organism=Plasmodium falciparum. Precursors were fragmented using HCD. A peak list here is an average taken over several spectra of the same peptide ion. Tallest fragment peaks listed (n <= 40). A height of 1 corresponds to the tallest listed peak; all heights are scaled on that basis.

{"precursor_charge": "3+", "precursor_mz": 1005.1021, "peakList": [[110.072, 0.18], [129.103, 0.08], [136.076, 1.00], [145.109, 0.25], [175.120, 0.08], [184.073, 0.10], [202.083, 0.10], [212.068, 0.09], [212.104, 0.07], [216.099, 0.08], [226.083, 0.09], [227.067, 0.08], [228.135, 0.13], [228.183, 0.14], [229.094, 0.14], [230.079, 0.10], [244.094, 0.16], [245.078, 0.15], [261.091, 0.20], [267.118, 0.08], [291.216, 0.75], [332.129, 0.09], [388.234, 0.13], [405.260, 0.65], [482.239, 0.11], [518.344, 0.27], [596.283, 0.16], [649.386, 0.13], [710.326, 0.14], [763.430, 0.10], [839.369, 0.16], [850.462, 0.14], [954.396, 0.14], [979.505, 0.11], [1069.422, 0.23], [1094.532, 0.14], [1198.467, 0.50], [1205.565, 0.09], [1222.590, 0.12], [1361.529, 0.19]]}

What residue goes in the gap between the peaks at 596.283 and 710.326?
The two peaks differ by 114.043; this matches asparagine (N), residue mass 114.043.

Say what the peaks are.
136.076 [imm(Y)] | 145.109 [whole tag] | 184.073 [int SN-H2O] | 202.083 [int SN] | 216.099 [int NE-CO] | 226.083 [int NE-H2O] | 227.067 [int ED-H2O] | 228.135 [int VQ] | 229.094 [int NN] | 244.094 [int NE] | 245.078 [int ED] | 261.091 [int ME] | 291.216 [y1] | 332.129 [int MEA] | 388.234 [y2-NH3] | 405.260 [y2] | 482.239 [b3] | 518.344 [y3] | 596.283 [b4] | 649.386 [y4] | 710.326 [b5] | 763.430 [y5] | 839.369 [b6] | 850.462 [y6] | 954.396 [b7] | 979.505 [y7] | 1069.422 [b8] | 1094.532 [y8] | 1198.467 [b9] | 1205.565 [y9-NH3] | 1222.590 [y9] | 1361.529 [b10]

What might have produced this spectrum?
[iTRAQ4plex]-SSYNNEDDEYMEAVQDESNMINK[iTRAQ4plex] (confident)